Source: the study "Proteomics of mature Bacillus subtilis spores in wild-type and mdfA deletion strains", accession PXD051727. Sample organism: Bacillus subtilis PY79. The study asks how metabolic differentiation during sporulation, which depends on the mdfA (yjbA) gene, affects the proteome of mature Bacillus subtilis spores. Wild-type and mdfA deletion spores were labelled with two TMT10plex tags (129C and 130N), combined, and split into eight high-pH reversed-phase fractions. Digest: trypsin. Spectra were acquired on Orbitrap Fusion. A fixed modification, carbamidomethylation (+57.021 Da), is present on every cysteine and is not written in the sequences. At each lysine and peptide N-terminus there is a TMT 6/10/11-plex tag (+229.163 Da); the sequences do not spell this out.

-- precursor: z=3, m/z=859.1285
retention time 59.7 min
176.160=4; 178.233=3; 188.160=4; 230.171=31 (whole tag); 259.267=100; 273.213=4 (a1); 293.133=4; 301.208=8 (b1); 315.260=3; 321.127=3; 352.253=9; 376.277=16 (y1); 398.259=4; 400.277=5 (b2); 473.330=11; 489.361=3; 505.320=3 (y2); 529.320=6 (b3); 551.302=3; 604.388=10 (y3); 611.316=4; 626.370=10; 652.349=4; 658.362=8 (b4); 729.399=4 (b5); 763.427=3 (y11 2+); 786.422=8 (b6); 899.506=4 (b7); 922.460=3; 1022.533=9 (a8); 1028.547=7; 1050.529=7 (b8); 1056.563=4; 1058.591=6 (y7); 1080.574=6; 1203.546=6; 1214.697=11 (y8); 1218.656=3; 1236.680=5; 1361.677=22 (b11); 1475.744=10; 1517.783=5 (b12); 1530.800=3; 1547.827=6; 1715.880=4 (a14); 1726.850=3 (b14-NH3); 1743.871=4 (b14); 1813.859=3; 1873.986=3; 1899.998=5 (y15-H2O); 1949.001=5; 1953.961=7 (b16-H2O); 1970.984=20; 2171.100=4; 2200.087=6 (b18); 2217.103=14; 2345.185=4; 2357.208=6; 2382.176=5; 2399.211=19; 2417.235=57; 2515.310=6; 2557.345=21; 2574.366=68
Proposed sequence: AVEEAGIEPVDRPEIDVEK + a sodium ion in place of a proton (+21.982 Da) (site open)
Confidence: 0.90
Taxon: Bacillus subtilis
Observed mass: 2574.364 Da